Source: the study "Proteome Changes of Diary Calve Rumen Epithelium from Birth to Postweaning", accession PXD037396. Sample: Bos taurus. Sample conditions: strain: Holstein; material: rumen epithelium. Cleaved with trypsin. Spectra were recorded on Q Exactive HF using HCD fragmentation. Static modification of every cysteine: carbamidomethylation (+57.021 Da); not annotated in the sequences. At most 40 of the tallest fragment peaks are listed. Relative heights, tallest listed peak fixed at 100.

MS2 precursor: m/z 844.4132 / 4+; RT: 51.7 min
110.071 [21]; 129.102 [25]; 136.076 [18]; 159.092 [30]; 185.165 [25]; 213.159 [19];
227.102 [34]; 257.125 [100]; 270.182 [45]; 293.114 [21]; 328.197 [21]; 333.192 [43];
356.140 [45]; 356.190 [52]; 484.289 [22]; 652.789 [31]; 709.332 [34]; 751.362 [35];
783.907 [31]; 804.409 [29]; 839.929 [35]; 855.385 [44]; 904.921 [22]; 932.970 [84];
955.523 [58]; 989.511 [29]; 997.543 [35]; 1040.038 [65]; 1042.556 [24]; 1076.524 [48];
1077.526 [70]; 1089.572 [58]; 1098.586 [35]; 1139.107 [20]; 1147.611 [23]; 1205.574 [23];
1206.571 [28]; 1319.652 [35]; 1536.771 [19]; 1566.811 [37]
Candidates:
#1 KMGEDMHTIGFGIYEVPEELTGQTNIHLSK: 0.60
#2 something unlisted: 0.40
Measured neutral mass: 3373.624 Da
Assigned peaks:
m/z 110.071: imm. H
m/z 129.102: y1-H2O
m/z 136.076: imm. Y
m/z 484.289: y4
m/z 652.789: b12++
m/z 709.332: b13++
m/z 783.907: y14++
m/z 855.385: b15++
m/z 904.921: b16++
m/z 997.543: y9
m/z 1098.586: y10
m/z 1566.811: y14
Probably co-isolated: AGQVVTIWAAGAGATHSPPTDLVWK/3 at m/z 845.11, with b3 257.125, y2 333.192, b4 356.190, y8 955.523, y9 1042.556, y15 1536.771